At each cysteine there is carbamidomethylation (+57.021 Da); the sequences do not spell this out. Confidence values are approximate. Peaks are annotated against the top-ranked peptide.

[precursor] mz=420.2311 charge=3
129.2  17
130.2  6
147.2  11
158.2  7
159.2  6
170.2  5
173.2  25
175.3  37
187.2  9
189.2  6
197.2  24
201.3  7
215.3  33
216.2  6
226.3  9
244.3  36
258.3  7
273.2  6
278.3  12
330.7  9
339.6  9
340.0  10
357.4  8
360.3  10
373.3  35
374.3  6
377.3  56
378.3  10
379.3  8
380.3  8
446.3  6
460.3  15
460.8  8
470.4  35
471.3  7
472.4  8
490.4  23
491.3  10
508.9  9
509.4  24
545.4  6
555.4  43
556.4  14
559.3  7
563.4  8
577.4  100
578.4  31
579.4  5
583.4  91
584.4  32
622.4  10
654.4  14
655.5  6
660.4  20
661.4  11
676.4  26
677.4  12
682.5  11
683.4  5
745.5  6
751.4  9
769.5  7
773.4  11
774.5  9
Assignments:
175.3 y1 +R
377.3 y3 +SD
189.2 y3^2+
490.4 y4 +I
577.4 y5 +S
676.4 y6 +V
258.3 b2 +TR
373.3 b3 +D
187.2 b3^2+
470.4 b4 +P
583.4 b5 +L
682.5 b6 +V
769.5 b7 +S
158.2 y1-NH3
273.2 y2-NH3
360.3 y3-NH3
472.4 y4-H2O
559.3 y5-H2O
374.3 b3 M+1
378.3 y3 M+1
471.3 b4 M+1
491.3 y4 M+1
578.4 y5 M+1
584.4 b5 M+1
677.4 y6 M+1
683.4 b6 M+1
Assignment: TRDPLVSISDR [99%]
Mods: none
Chemical formula: C52H91N17O19
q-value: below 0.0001
Protein match: Exosome complex component Rrp4 (rrp4, A9A5C8)
Residues: 125-135
Organism: Nitrosopumilus maritimus

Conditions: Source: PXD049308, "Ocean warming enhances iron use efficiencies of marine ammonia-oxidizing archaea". Sample organism: Nitrosopumilus maritimus SCM1. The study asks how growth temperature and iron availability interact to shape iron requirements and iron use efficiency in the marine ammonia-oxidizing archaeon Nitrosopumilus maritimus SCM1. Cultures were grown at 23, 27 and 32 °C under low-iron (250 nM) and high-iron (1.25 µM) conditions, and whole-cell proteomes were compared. Recorded for this sample: strain: SCM1; material: whole cells; medium: trace metal clean medium with 1 mM ammonia. enzyme=trypsin. Spectra from Orbitrap Fusion. Fragments were measured at unit resolution, so match them within 0.5 m/z.